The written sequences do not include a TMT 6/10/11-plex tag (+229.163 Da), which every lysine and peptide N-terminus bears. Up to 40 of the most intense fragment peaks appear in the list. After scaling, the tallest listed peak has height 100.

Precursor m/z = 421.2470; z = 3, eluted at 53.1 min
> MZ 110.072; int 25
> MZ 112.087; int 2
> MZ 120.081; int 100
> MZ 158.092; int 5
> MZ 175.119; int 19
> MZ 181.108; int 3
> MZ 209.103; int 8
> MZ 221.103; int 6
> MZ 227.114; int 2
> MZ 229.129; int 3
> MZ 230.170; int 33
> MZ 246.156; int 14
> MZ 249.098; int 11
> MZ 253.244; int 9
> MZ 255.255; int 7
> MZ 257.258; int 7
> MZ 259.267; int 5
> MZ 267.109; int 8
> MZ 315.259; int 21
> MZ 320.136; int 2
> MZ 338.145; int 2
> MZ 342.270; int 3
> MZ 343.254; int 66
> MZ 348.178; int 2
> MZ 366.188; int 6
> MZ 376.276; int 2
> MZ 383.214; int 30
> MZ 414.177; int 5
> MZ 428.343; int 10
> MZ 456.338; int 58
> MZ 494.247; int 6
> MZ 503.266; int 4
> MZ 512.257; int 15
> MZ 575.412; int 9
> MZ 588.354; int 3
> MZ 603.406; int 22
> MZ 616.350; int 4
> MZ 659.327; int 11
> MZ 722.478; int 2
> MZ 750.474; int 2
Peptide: LLFFEHAR
How sure: confident, 99%
Mods: only the fixed ones | Calculated monoisotopic mass: 1260.7182 Da | Mass error: +0.8 ppm | Intensity explained: 90% | Neutral mass: 1260.719 Da | Order not fixed by the main ion series: none
Fragment annotation: imm H = 110.072, imm R-NH3 = 112.087, imm F = 120.081, y1-NH3+ = 158.092, y1+ = 175.119, internal HA-CO = 181.108, internal HA = 209.103, y2-NH3+ = 229.129, intact tag = 230.170, y2+ = 246.156, internal EH-H2O = 249.098, internal EH = 267.109, a1+ = 315.259, internal EHA-H2O = 320.136, internal EHA = 338.145, b1+ = 343.254, y3-NH3+ = 366.188, y3+ = 383.214, internal FEH = 414.177, a2+ = 428.343, b2+ = 456.338, y4-H2O+ = 494.247, y4+ = 512.257, a3+ = 575.412, b3+ = 603.406, y5+ = 659.327, a4+ = 722.478, b4+ = 750.474

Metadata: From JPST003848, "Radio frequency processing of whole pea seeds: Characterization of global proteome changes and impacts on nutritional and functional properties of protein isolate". This sample is of Lathyrus oleraceus subsp. oleraceus origin. Sample details: material: seed protein isolate. The proteins had been digested by trypsin. The instrument used was Q Exactive.